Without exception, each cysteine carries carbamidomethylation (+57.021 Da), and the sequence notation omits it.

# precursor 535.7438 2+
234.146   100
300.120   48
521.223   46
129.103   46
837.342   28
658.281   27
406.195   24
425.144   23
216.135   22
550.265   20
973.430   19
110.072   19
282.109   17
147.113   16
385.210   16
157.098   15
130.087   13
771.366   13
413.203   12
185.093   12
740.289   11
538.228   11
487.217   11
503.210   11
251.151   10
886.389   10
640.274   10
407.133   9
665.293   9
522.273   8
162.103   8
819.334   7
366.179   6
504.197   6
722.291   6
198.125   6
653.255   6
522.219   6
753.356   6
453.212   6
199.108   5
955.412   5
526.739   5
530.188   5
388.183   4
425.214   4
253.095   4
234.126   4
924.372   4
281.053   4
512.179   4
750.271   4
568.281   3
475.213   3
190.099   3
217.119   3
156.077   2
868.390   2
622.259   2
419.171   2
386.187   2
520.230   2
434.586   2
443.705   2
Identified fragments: Imm-H (110.072), y1-H2O (129.103), y1-NH3 (130.087), y1 (147.113), a2 (157.098), b2 (185.093), y2-H2O (216.135), y2-NH3 (217.119), y2 (234.146), internal LH (251.151), internal HN(+0.98) (253.095), b3-H2O (282.109), b3 (300.120), internal DLH (366.179), a4 (385.210), y7 2+ (386.187), y4-H2O (388.183), y4 (406.195), b4 (413.203), b8 2+ (419.171), internal HN(+0.98)GD (425.144), y8 2+ (443.705), internal SDLH (453.212), y9 2+ (487.217), y5-H2O (503.210), y5-NH3 (504.197), y5 (521.223), a5 (522.273), precursor-H2O 2+ (526.739), b5 (550.265), y6-H2O (640.274), y6 (658.281), b6 (665.293), y7-H2O (753.356), y7 (771.366), b8-H2O (819.334), b8 (837.342), y8-H2O (868.390), y8 (886.389), b9 (924.372), y9-H2O (955.412), y9 (973.430)
Putative peptide: PSDLHN(+0.98)GDSK
Match probability: 99%
Competing matches: n/a
PTMs: deamidation on N6
Elemental formula: C43H67N13O19
Mass error: +5.1 ppm
Backbone bonds with an ion: 8 of 9
Protein match: Sulfotransferase 4A1 (SULT4A1, Q9BR01)
Species: Homo sapiens
Precursor neutral mass: 1069.473 Da

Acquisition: Source organism: Homo sapiens. Ions fragmented via HCD.